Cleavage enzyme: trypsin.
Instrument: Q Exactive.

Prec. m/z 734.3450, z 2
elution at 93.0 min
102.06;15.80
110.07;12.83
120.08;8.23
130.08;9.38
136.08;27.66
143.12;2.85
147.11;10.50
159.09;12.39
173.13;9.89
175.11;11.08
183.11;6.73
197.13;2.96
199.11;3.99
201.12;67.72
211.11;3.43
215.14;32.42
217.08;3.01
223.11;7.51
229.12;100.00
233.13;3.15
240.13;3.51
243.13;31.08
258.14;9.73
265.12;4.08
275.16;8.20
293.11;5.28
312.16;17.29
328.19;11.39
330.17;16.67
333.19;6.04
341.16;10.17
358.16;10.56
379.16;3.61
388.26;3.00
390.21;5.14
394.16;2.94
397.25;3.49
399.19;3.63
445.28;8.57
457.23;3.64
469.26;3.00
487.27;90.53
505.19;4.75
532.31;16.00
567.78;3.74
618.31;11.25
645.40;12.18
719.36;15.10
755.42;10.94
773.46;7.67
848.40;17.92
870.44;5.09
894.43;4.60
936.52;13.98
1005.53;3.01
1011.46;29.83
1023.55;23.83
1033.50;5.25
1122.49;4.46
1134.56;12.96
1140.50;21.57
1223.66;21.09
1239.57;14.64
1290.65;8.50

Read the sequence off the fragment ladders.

The precursor, m/z 734.3450 with charge state 2+, has neutral mass 1466.675 Da.

The y series is read from the C-terminus and starts from water plus a proton (19.018):
y1 147.11: +128.09 = K
y2 333.19: +186.08 = W
y3 390.21: +57.02 = G
y4 487.27: +97.06 = P
y5 618.31: +131.04 = M
y6 719.36: +101.05 = T
y7 848.40: +129.04 = E
y8 1011.46: +163.06 = Y
y9 1140.50: +129.04 = E
y10 1239.57: +99.07 = V
From the final y ion to the whole peptide (MH+): 228.11 = possibly D + L/I, or E + V, or M + P

b-ion ladder, read starting at the N-terminus, from a single proton (1.007):
b2 229.12: +228.11 = possibly D + L/I, or E + V, or M + P
b3 328.19: +99.07 = V
b4 457.23: +129.04 = E

Putting the steps together: [228.11 Da]VEYETMPGWK. This is not a full sequence.

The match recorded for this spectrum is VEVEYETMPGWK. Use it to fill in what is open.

- VE: calculated 228.111, observed 228.11
Calculated mass 1466.675 Da; observed 1466.675 Da.

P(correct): 0.99
Peaks accounted for:
- 147.11: y1
- 333.19: y2
- 390.21: y3
- 487.27: y4
- 618.31: y5
- 719.36: y6
- 848.40: y7
- 1011.46: y8
- 1140.50: y9
- 1239.57: y10
- 229.12: b2
- 328.19: b3
- 457.23: b4
- 469.26: y4-H2O
- 1122.49: y9-H2O
- 211.11: b2-H2O
- 201.12: a2
- 265.12: int(EY-CO)
- 293.11: int(EY)
- 341.16: int(PGW)
- 358.16: int(EVE)
- 394.16: int(YET)
- 136.08: Imm-Y
- 159.09: Imm-W
Likely interfering peptide: IESLSYQLSGLQK, charge 2, m/z 733.40; its peaks: b2 243.13, b3 330.17, y3 388.26, y4 445.28, y5 532.31, y6 645.40, y7 773.46, y8 936.52, y9 1023.55, y11 1223.66